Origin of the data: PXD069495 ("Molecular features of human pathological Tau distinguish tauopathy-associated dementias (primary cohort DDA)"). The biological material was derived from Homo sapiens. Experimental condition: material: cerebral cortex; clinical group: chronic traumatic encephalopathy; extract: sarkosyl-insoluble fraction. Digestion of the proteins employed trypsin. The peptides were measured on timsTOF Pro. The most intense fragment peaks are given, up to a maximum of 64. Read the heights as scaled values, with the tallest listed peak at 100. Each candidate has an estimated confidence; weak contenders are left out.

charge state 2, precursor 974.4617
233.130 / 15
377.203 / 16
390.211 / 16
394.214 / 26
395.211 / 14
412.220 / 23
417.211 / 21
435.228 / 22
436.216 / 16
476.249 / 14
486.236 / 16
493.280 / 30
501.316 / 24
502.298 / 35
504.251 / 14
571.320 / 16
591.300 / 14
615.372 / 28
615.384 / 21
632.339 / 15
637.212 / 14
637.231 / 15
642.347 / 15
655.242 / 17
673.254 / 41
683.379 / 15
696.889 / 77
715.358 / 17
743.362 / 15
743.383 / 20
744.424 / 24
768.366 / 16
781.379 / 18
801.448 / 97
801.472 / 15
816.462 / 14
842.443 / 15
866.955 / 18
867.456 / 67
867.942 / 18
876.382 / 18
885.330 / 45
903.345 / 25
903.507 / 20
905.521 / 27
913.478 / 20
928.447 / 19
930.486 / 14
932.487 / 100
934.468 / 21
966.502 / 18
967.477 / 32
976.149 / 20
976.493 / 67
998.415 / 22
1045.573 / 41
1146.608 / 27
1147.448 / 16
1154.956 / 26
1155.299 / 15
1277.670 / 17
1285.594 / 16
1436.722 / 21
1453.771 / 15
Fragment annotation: 417.211 [b4-18]; 435.228 [b4]; 502.298 [y5]; 615.384 [y6]; 655.242 [b6-18]; 673.254 [b6]; 744.424 [y7]; 801.448 [y8]; 885.330 [b8-18]; 903.345 [b8]; 932.487 [y9]; 998.415 [b9-18]; 1045.573 [y10]; 1146.608 [y11]; 1147.448 [b10]
Assignment: FSLSC(+47.98)SETLMGELGNIAK (85%)
Elemental formula: C81H134N20O31S2 | Theoretical neutral mass: 1946.8965 Da | Share of listed intensity explained: 35% | Source protein: Guanine deaminase (GDA, Q9Y2T3) | Taxon: Homo sapiens | Precursor neutral mass: 1946.909 Da